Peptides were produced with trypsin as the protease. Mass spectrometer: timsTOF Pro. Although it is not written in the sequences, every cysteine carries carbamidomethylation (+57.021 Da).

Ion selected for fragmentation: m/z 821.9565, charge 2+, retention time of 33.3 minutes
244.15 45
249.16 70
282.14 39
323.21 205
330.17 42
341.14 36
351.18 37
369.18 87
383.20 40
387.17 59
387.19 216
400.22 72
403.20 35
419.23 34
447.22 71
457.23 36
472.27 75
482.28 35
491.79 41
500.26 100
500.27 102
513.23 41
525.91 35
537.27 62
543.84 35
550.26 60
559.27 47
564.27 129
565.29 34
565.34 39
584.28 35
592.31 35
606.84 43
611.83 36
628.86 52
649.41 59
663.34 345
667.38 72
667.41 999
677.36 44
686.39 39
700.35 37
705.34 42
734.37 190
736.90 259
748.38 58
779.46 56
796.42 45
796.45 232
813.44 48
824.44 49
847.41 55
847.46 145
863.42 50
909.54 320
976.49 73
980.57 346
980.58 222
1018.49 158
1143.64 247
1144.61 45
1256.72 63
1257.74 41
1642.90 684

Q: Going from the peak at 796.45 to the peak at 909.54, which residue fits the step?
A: A residue mass of 113.08, that of leucine or isoleucine (L/I), matches the observed gap of 113.09.

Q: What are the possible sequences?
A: AVTDLYAIEPPKTPK (99%)

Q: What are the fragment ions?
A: y6 at 667.41; y7 at 796.45; y8 at 909.54; y9 at 980.58; y10 at 1143.64; y11 at 1256.72; y11++ at 628.86; y12++ at 686.39; y13++ at 736.90; b4 at 387.19; b5 at 500.27; b6 at 663.34; b7 at 734.37; b8 at 847.46; b9 at 976.49; y6-H2O at 649.41; y9-NH3++ at 482.28; b4-H2O at 369.18; a5 at 472.27; precursor-NH3++ at 813.44; precursor at 1642.90; int(PPK) at 323.21; int(TDL) at 330.17